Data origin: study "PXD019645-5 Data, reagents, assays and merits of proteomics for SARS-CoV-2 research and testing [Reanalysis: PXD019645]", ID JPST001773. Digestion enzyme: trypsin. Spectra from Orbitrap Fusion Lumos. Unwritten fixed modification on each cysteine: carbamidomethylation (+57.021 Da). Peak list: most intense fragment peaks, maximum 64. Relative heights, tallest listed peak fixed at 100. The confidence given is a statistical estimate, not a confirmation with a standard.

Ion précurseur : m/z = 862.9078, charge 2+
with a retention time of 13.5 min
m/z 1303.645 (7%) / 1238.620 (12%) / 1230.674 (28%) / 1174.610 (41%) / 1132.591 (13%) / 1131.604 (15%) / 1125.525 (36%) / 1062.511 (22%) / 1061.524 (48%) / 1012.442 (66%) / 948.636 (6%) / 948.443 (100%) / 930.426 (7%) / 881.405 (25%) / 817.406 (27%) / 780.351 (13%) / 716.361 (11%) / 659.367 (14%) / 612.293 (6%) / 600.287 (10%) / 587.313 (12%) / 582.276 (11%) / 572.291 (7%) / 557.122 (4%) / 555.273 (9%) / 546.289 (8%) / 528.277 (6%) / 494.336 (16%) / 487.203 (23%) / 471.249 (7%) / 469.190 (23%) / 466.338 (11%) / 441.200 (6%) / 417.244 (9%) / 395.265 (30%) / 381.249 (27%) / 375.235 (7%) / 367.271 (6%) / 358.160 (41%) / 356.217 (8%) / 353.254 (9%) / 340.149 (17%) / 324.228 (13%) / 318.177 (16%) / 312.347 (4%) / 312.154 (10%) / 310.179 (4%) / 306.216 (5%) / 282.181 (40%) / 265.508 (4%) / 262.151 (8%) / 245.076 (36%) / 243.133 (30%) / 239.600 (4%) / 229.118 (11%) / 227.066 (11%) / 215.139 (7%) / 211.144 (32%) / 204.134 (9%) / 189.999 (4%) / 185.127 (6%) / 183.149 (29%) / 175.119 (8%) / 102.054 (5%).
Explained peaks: 175.119 [y1 +R], 262.151 [y2 +S], 375.235 [y3 +I], 780.351 [y6 +EM(ox)E], 881.405 [y7 +T], 441.200 [y7^2], 1012.442 [y8 +M], 1125.525 [y9 +I], 1238.620 [y10 +L], 245.076 [b2 +ED], 358.160 [b3 +L], 487.203 [b4 +E], 600.287 [b5 +L], 587.313 [y5-64], 716.361 [y6-64], 817.406 [y7-64], 948.443 [y8-64], 1061.524 [y9-64], 1174.610 [y10-64], 227.066 [b2-18], 340.149 [b3-18], 469.190 [b4-18], 582.276 [b5-18], 102.054 [a1], 572.291 [a5], 356.217 [internal-LEL]
Sequence: EDLELIMTEM(ox)EISR - 99%
PTMs: oxidation on M10 | Calculated monoisotopic mass: 1723.8008 Da | Bonds covered: 10 of 13 | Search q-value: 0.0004 | Residues the ladder does not order: E1-D2, E9-E11